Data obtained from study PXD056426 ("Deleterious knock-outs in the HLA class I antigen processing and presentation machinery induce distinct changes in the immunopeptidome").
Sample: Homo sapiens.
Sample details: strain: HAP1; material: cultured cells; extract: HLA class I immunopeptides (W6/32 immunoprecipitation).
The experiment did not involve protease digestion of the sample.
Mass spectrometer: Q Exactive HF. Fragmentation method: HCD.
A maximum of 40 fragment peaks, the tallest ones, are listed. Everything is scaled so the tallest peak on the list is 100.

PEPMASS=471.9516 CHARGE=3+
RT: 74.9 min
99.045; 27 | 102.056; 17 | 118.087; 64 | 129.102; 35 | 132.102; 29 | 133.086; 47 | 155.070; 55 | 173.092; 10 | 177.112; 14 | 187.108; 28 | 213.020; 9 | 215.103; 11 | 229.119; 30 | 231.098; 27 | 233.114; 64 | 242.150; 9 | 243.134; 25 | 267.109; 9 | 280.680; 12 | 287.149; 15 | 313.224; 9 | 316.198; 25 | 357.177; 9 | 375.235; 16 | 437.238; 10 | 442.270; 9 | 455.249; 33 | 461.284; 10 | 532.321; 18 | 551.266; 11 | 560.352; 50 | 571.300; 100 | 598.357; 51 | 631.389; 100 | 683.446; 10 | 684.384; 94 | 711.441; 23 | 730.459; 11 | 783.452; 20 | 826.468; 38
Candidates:
1) RLWDLVAGKTRV: almost certain, 99%
Modified residues: none | Formula: C64H108N20O16 | Precursor error: +5.5 ppm | Intensity explained: 44% | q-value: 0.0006 | Protein: Pleiotropic regulator 1 (PLRG1, O43660) | Organism: Homo sapiens | Precursor neutral mass: 1412.833 Da | Residues the ladder does not order: R1-D4, G8-K9, T10-R11
Peaks accounted for:
118.087	y1
229.119	int DL
280.680	y5++
316.198	y6++
375.235	y3
560.352	y5
571.300	b4
631.389	y6
684.384	b5
730.459	y7
783.452	b6